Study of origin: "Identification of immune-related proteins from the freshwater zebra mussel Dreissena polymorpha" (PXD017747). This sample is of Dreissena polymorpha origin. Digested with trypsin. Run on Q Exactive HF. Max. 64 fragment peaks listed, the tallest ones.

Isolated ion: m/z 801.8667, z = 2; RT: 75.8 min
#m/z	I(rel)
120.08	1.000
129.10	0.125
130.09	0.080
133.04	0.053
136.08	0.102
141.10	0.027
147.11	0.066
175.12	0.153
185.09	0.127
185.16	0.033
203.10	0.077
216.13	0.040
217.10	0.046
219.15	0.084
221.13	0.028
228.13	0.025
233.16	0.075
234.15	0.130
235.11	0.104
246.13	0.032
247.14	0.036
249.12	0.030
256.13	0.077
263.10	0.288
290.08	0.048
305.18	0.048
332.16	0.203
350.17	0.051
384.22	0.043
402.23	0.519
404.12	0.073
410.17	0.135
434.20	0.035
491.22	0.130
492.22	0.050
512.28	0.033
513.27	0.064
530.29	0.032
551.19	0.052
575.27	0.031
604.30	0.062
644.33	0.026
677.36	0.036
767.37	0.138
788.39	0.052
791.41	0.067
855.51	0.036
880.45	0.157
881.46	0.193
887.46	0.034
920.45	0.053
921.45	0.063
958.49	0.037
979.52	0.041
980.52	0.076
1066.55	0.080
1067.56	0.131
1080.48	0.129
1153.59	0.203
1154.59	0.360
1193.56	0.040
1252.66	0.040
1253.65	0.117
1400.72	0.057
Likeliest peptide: FDFLC(+57.02)ENFQPASK
Reliability: confident, 99%
PTMs: carbamidomethylation on C5; Elemental formula: C73H103N17O22S; Theoretical neutral mass: 1601.7184 Da; Backbone bonds with an ion: 11 of 12; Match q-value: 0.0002; Protein match: Obg-like ATPase 1 (DPMN_128752, A0A9D4H1F8); Residues: 71-83; Residues the ladder does not order: F1-D2
Peak annotations:
y1 147.11
y2 234.15
y3 305.18
y4 402.23
y5 530.29
y6 677.36
y7 791.41
y8 920.45
y9 1080.48
y10 1193.56
b2 263.10
b3 410.17
y1-H2O 129.10
y1-NH3 130.09
y2-H2O 216.13
y4-H2O 384.22
y5-H2O 512.28
y5-NH3 513.27
a2 235.11
internal-PAS 256.13
internal-C(+57.02)E 290.08
internal-C(+57.02)EN 404.12
internal-C(+57.02)ENF 551.19
immonium F 120.08
immonium C(cam) 133.04